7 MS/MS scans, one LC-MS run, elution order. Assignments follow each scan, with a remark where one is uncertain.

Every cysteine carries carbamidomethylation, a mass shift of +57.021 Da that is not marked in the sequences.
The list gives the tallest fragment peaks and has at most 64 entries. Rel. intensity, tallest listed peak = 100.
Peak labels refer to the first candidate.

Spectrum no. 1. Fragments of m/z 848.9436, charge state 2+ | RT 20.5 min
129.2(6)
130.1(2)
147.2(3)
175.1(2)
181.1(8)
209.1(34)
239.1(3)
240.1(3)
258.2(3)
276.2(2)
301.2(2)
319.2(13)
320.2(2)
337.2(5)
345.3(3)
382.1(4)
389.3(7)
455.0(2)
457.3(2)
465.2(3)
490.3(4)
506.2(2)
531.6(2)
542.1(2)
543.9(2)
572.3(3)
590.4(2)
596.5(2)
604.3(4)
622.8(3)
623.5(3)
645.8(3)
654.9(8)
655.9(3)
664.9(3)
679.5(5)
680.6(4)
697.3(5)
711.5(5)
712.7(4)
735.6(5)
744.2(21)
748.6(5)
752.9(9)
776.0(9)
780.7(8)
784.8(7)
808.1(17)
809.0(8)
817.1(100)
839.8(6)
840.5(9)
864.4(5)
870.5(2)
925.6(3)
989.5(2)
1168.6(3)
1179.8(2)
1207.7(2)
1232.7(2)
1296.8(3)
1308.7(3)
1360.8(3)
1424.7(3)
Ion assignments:
m/z 147.2: y1
m/z 276.2: y2
m/z 389.3: y3
m/z 490.3: y4
m/z 1232.7: y10
m/z 1360.8: y11
m/z 209.1: b2
m/z 337.2: b3
m/z 465.2: b4
m/z 864.4: b7
m/z 1207.7: b10
m/z 1308.7: b11
m/z 654.9: b11 2+
m/z 776.0: b13 2+
m/z 129.2: y1-H2O
m/z 258.2: y2-H2O
m/z 572.3: y5-NH3
m/z 319.2: b3-H2O
m/z 181.1: a2
Possible identities:
1. HAQKNERPM[Oxidation]VTLEK, secure
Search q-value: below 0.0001

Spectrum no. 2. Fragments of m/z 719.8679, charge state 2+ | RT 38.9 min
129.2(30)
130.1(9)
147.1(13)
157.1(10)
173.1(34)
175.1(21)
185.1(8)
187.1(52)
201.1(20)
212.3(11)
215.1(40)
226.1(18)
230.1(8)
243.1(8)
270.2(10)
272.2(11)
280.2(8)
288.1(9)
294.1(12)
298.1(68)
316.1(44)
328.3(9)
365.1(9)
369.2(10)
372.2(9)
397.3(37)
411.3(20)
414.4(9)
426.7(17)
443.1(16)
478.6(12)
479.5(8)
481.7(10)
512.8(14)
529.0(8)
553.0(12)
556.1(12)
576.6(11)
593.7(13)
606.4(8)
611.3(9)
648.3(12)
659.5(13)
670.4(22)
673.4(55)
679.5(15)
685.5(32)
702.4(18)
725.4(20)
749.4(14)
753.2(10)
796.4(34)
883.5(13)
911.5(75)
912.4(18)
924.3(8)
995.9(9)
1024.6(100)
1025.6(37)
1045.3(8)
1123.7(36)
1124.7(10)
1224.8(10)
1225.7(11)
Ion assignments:
m/z 175.1: y1
m/z 411.3: y3
m/z 611.3: y5
m/z 725.4: y6
m/z 796.4: y7
m/z 911.5: y8
m/z 1024.6: y9
m/z 512.8: y9 2+
m/z 1123.7: y10
m/z 1224.8: y11
m/z 215.1: b2
m/z 316.1: b3
m/z 157.1: y1-H2O
m/z 298.1: b3-H2O
m/z 397.3: b4-H2O
m/z 187.1: a2
m/z 288.1: a3
m/z 912.4: y8 iso1
m/z 1025.6: y9 iso1
m/z 1124.7: y10 iso1
Possible identities:
1. DVTVLDANAEHVR, secure
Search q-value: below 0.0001

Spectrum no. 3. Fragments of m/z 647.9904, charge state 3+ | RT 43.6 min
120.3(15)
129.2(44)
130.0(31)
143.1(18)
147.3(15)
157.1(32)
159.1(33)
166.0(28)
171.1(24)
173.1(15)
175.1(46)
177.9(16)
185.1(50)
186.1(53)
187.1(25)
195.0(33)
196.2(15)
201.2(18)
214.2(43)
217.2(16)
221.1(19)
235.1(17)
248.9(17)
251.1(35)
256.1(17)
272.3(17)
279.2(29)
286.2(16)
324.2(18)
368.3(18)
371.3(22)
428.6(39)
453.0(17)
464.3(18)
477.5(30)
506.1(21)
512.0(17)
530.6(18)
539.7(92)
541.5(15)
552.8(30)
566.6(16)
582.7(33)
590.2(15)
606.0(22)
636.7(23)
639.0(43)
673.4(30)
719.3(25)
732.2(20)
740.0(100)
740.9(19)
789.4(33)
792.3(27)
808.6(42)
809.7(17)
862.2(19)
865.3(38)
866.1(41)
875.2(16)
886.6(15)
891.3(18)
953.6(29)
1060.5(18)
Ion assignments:
m/z 175.1: y1
m/z 279.2: y4 2+
m/z 582.7: y9 2+
m/z 740.0: y11 2+
m/z 808.6: y12 2+
m/z 539.7: y12 3+
m/z 865.3: y13 2+
m/z 214.2: b2
m/z 464.3: b4
m/z 590.2: b14 3+
m/z 157.1: y1-H2O
m/z 186.1: a2
m/z 159.1: immonium W
Possible identities:
1. NVIHWEVTQYDEPRR, secure
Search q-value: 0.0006

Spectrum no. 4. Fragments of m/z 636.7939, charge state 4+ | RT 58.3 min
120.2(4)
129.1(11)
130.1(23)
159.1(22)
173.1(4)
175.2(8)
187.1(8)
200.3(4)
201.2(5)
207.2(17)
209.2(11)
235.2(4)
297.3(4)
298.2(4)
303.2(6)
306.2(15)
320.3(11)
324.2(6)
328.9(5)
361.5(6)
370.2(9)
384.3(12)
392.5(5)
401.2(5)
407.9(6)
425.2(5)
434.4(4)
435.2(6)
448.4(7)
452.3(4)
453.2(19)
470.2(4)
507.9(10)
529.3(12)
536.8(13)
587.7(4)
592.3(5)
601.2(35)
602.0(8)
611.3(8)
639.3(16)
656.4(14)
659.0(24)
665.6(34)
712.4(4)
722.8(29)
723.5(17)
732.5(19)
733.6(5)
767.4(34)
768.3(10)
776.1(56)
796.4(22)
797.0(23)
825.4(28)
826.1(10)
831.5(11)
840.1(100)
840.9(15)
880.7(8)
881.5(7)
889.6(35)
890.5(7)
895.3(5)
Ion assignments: no ion series assigned
Possible identities: unidentified

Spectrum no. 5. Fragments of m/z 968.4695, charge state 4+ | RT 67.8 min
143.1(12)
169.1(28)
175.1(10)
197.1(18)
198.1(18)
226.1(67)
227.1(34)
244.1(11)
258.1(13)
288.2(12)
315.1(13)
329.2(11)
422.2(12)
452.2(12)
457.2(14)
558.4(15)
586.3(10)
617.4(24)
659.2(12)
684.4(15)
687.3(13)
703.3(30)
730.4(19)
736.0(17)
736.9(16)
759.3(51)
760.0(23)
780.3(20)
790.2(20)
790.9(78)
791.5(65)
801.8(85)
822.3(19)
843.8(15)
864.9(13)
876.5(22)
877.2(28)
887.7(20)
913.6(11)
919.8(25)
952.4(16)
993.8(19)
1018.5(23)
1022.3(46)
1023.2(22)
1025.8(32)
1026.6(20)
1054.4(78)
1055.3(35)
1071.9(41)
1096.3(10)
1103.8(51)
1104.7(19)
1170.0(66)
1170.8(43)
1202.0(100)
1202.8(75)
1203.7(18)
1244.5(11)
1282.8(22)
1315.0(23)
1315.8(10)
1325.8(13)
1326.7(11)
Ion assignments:
m/z 175.1: y1
m/z 617.4: y7
m/z 730.4: y8
m/z 790.9: y15 2+
m/z 1025.8: y20 2+
m/z 684.4: y20 3+
m/z 1054.4: y21 2+
m/z 703.3: y21 3+
m/z 1103.8: y22 2+
m/z 1202.0: y24 2+
m/z 801.8: y24 3+
m/z 143.1: b2
m/z 329.2: b4
m/z 457.2: b5
m/z 586.3: b6
m/z 687.3: b7
m/z 1018.5: b10
m/z 1244.5: b12
m/z 244.1: y2-H2O
m/z 558.4: b11 2+ or a6
m/z 919.8: y27 3+ or y18 2+
Possible identities:
1. AAADQETDTDPEPQPVVGPDAADHRPTVM[Oxidation]LLGGGALSR, secure
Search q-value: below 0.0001

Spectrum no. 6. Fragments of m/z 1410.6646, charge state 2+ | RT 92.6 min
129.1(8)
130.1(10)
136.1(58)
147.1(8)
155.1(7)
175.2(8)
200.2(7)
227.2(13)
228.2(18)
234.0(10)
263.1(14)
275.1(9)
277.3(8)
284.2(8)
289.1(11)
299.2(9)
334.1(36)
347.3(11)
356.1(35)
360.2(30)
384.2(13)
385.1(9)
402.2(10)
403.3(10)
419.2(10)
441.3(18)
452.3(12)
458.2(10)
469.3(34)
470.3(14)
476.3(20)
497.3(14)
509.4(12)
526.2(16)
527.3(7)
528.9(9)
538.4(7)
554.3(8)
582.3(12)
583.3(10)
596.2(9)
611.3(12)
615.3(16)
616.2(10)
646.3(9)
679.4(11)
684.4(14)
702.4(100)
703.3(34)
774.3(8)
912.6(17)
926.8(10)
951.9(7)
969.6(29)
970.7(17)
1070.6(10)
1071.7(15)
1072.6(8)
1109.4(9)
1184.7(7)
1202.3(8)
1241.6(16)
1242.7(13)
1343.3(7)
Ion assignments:
m/z 147.1: y1
m/z 234.0: y2
m/z 347.3: y3
m/z 476.3: y4
m/z 702.4: y6
m/z 912.6: y8
m/z 969.6: y9
m/z 1070.6: y10
m/z 1184.7: y11
m/z 1241.6: y12
m/z 334.1: b3
m/z 497.3: b4
m/z 129.1: y1-H2O
m/z 130.1: y1-NH3
m/z 458.2: y4-H2O
m/z 684.4: y6-H2O
m/z 469.3: a4
m/z 582.3: a5
m/z 136.1: immonium Y
m/z 703.3: y6 iso1
m/z 970.7: y9 iso1
m/z 1242.7: y12 iso1
Possible identities:
1. LGYYLGGYGCTTCIGNTGPLPEEISK, probable
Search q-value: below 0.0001

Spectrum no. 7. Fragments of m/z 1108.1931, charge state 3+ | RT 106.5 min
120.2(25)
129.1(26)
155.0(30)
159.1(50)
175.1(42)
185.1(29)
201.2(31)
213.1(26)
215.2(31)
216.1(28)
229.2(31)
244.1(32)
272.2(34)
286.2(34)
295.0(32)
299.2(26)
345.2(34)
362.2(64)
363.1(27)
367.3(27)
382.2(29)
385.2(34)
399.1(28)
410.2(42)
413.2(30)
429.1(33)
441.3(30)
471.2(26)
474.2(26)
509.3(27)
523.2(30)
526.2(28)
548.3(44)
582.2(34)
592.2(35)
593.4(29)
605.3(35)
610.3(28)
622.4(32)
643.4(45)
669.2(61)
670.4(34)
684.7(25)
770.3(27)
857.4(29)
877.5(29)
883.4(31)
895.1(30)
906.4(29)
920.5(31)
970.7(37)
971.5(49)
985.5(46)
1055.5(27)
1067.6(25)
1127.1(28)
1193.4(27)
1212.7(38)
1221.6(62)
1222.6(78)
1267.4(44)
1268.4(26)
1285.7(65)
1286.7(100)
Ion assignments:
m/z 175.1: y1
m/z 272.2: y2
m/z 582.2: y4
m/z 669.2: y5
m/z 883.4: y7
m/z 1285.7: y11
m/z 643.4: y11 2+
m/z 215.2: b2
m/z 362.2: b3
m/z 509.3: b4
m/z 622.4: b5
m/z 120.2: immonium F
m/z 670.4: y5 iso1
Possible identities:
1. VDFFLTDDGPVINEINTM[Oxidation]PGFTTISM[Oxidation]YPR, probable
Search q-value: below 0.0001

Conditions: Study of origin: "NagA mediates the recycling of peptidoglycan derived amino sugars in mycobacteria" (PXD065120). The sample was obtained from Mycolicibacterium smegmatis. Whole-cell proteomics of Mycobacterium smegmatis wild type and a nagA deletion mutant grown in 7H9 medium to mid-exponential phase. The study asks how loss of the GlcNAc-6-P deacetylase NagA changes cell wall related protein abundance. The sample: material: whole cells; medium: Middlebrook 7H9; time: mid-exponential phase (OD600 0.8); genotype: nagA deletion mutant. Protein digestion was performed with trypsin. Measured on Orbitrap Fusion. MS2 resolution: low (0.5 m/z tolerance).